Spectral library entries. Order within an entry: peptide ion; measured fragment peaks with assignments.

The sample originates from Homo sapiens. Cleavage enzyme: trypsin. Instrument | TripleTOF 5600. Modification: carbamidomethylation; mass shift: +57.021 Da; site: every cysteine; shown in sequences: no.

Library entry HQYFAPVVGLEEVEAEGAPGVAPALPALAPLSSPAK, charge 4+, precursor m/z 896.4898
- 169.088=172
- 169.096=206
- 229.111=111
- 254.147=292
- 259.091=162
- 266.124=130 = b2
- 282.172=216
- 282.187=137
- 283.179=112
- 297.195=130 = y3-H2O
- 315.202=243 = y3
- 325.186=292 = APGV internal
- 325.231=145
- 353.203=116
- 353.223=300 = PVVG internal
- 402.236=118 = y4
- 411.180=146 = b3-H2O
- 422.251=126
- 429.196=325 = b3
- 453.245=135
- 471.752=138 = b8²⁺
- 489.267=119 = y5
- 493.287=189
- 556.803=192 = b10²⁺
- 576.265=116 = b4
- 577.814=130
- 606.369=154
- 621.322=124 = b11²⁺
- 647.297=577 = b5
- 699.386=111
- 699.412=808 = y7
- 699.447=155
- 700.400=214
- 735.381=172 = b13²⁺
- 770.435=189 = y8
- 770.452=223
- 815.422=127 = a7
- 829.008=212
- 843.410=326 = b7
- 843.426=395
- 843.444=396
- 883.556=265
- 914.499=112 = a8
- 942.476=170 = b8
- 942.507=737
- 999.501=130 = b9
- 999.522=455
- 999.543=241
- 999.564=112
- 1051.586=361
- 1051.614=775 = y11
- 1051.648=1000
- 1051.672=224
- 1112.600=291 = b10
- 1112.635=146
- 1154.604=181
- 1242.676=196
- 1332.809=378 = y14
- 1332.836=521
- 1332.875=170
- 1370.691=264 = b12
- 1370.746=136 = y29²⁺
- 1403.861=223
- 1469.783=155
Assignment confidence: confident, 99%